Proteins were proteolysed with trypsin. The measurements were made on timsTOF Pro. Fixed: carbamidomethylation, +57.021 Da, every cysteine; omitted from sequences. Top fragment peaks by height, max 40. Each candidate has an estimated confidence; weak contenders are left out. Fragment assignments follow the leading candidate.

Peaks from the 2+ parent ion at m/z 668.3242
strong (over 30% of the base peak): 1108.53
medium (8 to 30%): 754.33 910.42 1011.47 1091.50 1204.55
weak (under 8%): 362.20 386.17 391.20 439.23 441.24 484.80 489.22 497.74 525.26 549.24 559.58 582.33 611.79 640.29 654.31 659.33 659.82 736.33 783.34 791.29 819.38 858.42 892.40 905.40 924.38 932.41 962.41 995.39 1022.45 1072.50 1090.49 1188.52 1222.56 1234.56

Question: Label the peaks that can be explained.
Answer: y(4)+ (362.20) | y(5)+ +Y (525.26) | y(6)+ +D (640.29) | y(7)+ +N (754.33) | y(9)+ +GV (910.42) | y(10)+ +T (1011.47) | y(11)+ +P (1108.53) | y(12)+ +N (1222.56) | y(12)++ (611.79) | b(6)+ (582.33) | y(7)-H2O+ (736.33) | y(9)-H2O+ (892.40) | y(10)-NH3++ (497.74) | y(11)-H2O+ (1090.49) | y(11)-NH3+ (1091.50) | y(12)-H2O+ (1204.55) | prec-H2O++ (659.33) | prec-NH3++ (659.82) | int(GVND) (386.17)

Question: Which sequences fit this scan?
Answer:
  LNPTGVNDYASGK (firm)

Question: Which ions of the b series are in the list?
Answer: b6.

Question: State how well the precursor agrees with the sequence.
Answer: Taking 668.3306 as the calculated m/z, the error equals -9.6 ppm.

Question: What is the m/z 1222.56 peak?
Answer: m/z 1222.56 corresponds to y(12)+, i.e. the last 12 residues (NPTGVNDYASGK), charge 1+.